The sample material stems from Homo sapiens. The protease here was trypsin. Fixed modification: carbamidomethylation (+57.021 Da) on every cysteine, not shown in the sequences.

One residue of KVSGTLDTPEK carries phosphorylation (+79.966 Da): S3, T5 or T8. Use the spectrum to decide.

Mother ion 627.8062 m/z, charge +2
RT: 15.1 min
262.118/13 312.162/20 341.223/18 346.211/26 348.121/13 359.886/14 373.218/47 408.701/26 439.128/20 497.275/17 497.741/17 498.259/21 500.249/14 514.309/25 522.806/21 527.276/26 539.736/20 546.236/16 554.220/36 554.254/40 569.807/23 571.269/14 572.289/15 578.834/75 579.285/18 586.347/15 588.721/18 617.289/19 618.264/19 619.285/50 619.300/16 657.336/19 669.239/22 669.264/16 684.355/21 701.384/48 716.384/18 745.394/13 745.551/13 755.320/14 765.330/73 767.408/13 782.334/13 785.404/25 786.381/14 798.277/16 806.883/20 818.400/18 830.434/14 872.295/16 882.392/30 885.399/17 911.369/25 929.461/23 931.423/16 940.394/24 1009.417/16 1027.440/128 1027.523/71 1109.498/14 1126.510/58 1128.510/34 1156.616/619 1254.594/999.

T8 bears the modification, and the peptide is KVSGTLDT(ph)PEK. When tested against y4 at 554.220, y5 at 669.239 and b7 at 701.384, the placement at T8 holds and the placement at T5 does not. What is seen for y4 at 554.220, b7 at 701.384 and y8 at 940.394 fits T8 and does not fit S3.

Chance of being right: 0.99
Fragment assignments: 546.236 = b10-NH3(2+), 554.220 = y4, 571.269 = y5-H3PO4, 586.347 = b6, 619.285 = p-NH3(2+), 669.239 = y5, 684.355 = b7-NH3, 701.384 = b7, 782.334 = y6, 785.404 = y7-H3PO4, 882.392 = b8, 929.461 = y9-H3PO4, 940.394 = y8, 1009.417 = y9-H2O, 1027.440 = y9, 1109.498 = y10-NH3, 1126.510 = y10, 1254.594 = p